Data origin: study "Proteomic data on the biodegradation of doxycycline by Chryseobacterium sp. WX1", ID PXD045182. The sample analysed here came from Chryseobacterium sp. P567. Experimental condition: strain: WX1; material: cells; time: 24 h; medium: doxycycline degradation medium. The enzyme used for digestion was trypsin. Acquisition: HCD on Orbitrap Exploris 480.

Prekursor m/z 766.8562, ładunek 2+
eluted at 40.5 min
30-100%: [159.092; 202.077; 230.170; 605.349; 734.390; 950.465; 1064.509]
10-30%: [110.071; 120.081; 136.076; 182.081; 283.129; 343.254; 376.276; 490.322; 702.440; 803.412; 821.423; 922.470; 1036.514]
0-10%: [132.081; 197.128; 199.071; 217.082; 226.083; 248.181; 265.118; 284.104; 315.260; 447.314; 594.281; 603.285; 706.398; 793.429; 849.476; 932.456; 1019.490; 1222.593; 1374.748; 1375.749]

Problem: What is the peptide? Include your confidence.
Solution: [TMT6plex]-LFDESENWTY, very strong

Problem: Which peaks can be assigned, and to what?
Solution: [(120.081, "immonium F"), (136.076, "immonium Y"), (159.092, "immonium W"), (182.081, "y1"), (199.071, "internal ES-18"), (217.082, "internal ES"), (230.170, "whole tag"), (265.118, "y2-18"), (283.129, "y2"), (315.260, "a1"), (343.254, "b1"), (490.322, "b2"), (605.349, "b3"), (706.398, "a4"), (734.390, "b4"), (793.429, "a5"), (803.412, "b5-18"), (821.423, "b5"), (922.470, "a6"), (932.456, "b6-18"), (950.465, "b6"), (1036.514, "a7"), (1064.509, "b7")]

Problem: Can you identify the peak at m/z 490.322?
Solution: m/z 490.322 is labelled b2, which refers to the first 2 residues (LF), charge 1+.

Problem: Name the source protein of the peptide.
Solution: FAD-binding oxidoreductase (EU348_16810, A0A411DQV4, Chryseobacterium indologenes), residues 202 to 211.

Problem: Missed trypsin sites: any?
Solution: There are none.